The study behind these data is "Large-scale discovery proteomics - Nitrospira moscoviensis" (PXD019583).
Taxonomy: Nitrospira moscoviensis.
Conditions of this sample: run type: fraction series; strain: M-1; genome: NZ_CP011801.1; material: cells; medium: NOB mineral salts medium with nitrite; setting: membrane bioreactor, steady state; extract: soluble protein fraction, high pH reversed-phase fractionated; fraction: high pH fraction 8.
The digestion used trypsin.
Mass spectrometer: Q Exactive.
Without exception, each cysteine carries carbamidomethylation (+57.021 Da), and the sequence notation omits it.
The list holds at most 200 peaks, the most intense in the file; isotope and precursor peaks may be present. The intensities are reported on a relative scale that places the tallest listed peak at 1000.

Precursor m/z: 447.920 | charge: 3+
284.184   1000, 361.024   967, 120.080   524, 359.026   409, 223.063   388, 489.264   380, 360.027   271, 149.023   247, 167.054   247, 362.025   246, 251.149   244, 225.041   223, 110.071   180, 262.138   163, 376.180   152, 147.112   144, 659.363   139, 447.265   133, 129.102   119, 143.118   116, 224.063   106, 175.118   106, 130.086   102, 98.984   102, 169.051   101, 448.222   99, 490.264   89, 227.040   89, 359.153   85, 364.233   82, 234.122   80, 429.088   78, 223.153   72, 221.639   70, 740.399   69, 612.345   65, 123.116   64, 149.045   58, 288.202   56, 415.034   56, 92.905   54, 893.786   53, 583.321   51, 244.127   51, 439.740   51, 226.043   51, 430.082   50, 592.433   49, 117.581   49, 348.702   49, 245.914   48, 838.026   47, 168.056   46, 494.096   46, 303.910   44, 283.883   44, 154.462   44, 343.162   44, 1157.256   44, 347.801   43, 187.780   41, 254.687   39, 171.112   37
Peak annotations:
110.071: immonium H
120.080: immonium F
129.102: y1-H2O
130.086: y1-NH3
147.112: y1
223.153: a2
244.127: y2-H2O
251.149: b2
262.138: y2
343.162: int. LND
359.153: y3-NH3
364.233: b3
376.180: y3
489.264: y4
490.264: y4 isotope
612.345: b5
659.363: y6
740.399: b7
ID: LHLTFAGILNDK, probability 0.99
Theoretical neutral mass: 1340.7452 Da | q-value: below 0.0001 | Source protein: Aminopeptidase (NITMOv2_0271, A0A0K2G701) | Protein's organism: Nitrospira moscoviensis | Measured neutral mass: 1340.738 Da